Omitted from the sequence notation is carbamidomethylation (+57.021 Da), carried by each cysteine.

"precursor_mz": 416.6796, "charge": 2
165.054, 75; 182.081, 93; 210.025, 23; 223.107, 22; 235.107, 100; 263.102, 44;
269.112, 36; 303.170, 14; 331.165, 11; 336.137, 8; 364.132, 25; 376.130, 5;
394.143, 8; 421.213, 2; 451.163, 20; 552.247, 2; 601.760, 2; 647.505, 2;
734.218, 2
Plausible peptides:
  DFMGLSY (99%)
PTMs: none
Formula: C38H53N7O12S
Theoretical neutral mass: 831.3473 Da
Share of listed intensity explained: 64%
Bonds covered: 5 of 6
Observed mass: 831.345 Da
Residues the ladder does not order: D1-F2
What each peak is:
165.054, 75 [?]; 182.081, 93 [y1]; 210.025, 23 [?]; 223.107, 22 [?]; 235.107, 100 [a2]; 263.102, 44 [b2];
269.112, 36 [y2]; 303.170, 14 [?]; 331.165, 11 [?]; 336.137, 8 [int FMG]; 364.132, 25 [?]; 376.130, 5 [b3-H2O];
394.143, 8 [b3]; 421.213, 2 [?]; 451.163, 20 [b4]; 552.247, 2 [y5-H2O]; 601.760, 2 [?]; 647.505, 2 [?];
734.218, 2 [?]

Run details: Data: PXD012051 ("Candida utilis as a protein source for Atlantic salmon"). Sampled organism(s): Salmo salar. Experimental condition: material: blood plasma. Enzyme: trypsin. Instrument: Q Exactive.